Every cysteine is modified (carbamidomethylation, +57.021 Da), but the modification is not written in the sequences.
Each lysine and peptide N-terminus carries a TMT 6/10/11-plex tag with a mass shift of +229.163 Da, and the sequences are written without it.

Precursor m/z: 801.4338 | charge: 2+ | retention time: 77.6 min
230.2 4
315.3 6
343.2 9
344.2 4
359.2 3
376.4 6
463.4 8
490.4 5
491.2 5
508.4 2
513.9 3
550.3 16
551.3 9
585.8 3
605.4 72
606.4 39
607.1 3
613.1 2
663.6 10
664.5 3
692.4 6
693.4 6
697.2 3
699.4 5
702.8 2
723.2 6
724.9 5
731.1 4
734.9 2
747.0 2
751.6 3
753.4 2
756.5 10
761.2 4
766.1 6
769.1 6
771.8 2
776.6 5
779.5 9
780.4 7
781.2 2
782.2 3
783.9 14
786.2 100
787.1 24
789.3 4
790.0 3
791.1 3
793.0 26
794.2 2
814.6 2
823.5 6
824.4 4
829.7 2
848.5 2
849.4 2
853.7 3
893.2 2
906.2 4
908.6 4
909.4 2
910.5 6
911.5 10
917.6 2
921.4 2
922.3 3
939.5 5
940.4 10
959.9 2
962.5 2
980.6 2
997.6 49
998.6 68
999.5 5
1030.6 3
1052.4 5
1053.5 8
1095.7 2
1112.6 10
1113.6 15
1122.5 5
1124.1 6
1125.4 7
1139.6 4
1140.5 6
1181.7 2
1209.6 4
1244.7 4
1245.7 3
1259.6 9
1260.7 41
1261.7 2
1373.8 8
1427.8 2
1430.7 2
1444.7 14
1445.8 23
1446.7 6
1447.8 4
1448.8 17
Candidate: IFDSSCISSK (prob. 99%)
PTMs: only the fixed ones
Molecular formula: C64[13C]8H118N14[15N]2O22S
Theoretical neutral mass: 1600.8536 Da
Explained intensity: 29%
Backbone bonds with an ion: 9 of 9
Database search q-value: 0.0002
Source protein: WD repeat-containing protein 76 (WDR76, Q9H967)
Taxon: Homo sapiens
Residues the ladder does not order: none
Annotated peaks: 315.3 -> a1 | 343.2 -> b1 | 359.2 -> y1-NH3 | 376.4 -> y1 | 463.4 -> y2 | 490.4 -> b2 | 550.3 -> y3 | 605.4 -> b3 | 663.6 -> y4 | 692.4 -> b4 | 779.5 -> b5 | 823.5 -> y5 | 824.4 -> y5 M+1 | 910.5 -> y6 | 911.5 -> a6 | 921.4 -> b6-H2O | 939.5 -> b6 | 980.6 -> y7-NH3 | 997.6 -> y7 | 1052.4 -> b7 | 1112.6 -> y8 | 1139.6 -> b8 | 1259.6 -> y9

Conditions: Sample source (organism): Homo sapiens. Experimental condition: fraction: 17. The proteins were cleaved with trypsin. Fragmentation was carried out by CID, with Orbitrap Fusion Lumos as the instrument. The fragment scans are low resolution (about ±0.5 m/z).